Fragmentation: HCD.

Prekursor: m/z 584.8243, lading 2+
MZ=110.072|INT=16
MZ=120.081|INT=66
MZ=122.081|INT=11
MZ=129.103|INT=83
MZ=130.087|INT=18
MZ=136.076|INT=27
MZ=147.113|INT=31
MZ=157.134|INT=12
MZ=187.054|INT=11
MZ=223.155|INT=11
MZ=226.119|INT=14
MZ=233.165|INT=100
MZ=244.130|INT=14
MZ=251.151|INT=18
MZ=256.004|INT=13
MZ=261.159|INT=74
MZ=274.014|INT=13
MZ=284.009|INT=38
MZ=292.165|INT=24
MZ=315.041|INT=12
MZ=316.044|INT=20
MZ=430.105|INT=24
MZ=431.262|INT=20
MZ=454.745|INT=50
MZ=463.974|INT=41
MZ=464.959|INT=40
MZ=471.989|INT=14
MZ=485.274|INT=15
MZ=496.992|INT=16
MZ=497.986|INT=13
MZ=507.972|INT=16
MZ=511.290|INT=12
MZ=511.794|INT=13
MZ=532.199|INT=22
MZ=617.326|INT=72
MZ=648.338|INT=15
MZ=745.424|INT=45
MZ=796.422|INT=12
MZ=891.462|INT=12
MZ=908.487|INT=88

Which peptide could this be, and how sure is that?
FLYKGEGLNK, firm

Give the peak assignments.
120.08 immonium F
129.10 y1-H2O
130.09 y1-NH3
136.08 immonium Y
147.11 y1
233.17 a2
244.13 y2-NH3
261.16 b2
292.17 internal-YK
431.26 y4
454.75 b8++
511.29 y9++
511.79 y9++ iso1
617.33 y6
745.42 y7
891.46 b8-NH3
908.49 b8

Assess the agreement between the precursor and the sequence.
The expected m/z is 584.8217, making the error +4.5 ppm.

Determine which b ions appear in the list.
b2 and b8.

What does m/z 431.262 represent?
Ion y4 is the peak at m/z 431.262: the last 4 residues (GLNK), charge 1+.

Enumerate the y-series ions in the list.
y1, y4, y6, y7 and y9.